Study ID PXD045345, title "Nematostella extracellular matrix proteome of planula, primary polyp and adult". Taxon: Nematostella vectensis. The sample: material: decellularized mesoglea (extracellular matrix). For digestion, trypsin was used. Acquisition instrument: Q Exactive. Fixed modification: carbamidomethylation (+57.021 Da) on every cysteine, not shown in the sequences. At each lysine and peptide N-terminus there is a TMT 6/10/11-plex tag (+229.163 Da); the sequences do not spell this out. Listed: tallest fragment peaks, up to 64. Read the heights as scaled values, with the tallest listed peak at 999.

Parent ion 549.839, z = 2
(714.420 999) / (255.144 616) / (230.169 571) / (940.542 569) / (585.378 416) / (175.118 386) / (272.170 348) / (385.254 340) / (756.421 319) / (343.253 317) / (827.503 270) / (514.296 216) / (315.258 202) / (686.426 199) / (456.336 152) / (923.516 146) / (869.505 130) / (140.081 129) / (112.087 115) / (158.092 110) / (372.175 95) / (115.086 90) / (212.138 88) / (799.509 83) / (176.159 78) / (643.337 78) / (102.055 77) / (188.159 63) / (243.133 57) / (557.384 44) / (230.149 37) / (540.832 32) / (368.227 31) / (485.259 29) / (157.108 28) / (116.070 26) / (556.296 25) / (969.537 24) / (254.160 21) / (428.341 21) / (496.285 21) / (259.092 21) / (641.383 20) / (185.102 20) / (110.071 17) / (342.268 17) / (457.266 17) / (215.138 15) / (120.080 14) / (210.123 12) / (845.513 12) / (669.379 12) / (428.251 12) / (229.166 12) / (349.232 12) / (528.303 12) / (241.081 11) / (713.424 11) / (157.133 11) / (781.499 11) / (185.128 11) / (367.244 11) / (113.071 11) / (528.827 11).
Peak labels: 175.118 (y1), 272.170 (y2), 385.254 (y3), 514.296 (y4), 643.337 (y5), 756.421 (y6), 343.253 (b1), 456.336 (b2), 585.378 (b3), 714.420 (b4), 827.503 (b5), 157.108 (y1-H2O), 158.092 (y1-NH3), 254.160 (y2-H2O), 255.144 (y2-NH3), 367.244 (y3-H2O), 368.227 (y3-NH3), 496.285 (y4-H2O), 315.258 (a1), 428.341 (a2), 557.384 (a3), 686.426 (a4), 799.509 (a5), 540.832 (prec-H2O²⁺), 215.138 (internal-LE-CO), 241.081 (internal-EE-H2O), 243.133 (internal-LE), 259.092 (internal-EE), 372.175 (internal-LEE), 485.259 (internal-LEEI), 102.055 (E immonium), 112.087 (R-NH3 immonium), 230.169 (intact tag)
Sequence: ILEEIPR - 99%
Formula: C47[13C]4H88N11[15N]O14
Theoretical neutral mass: 1097.6647 Da
Bonds covered: 6 of 6
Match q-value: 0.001
Species: Nematostella vectensis
Neutral mass: 1097.663 Da
Stretches of unproven order: none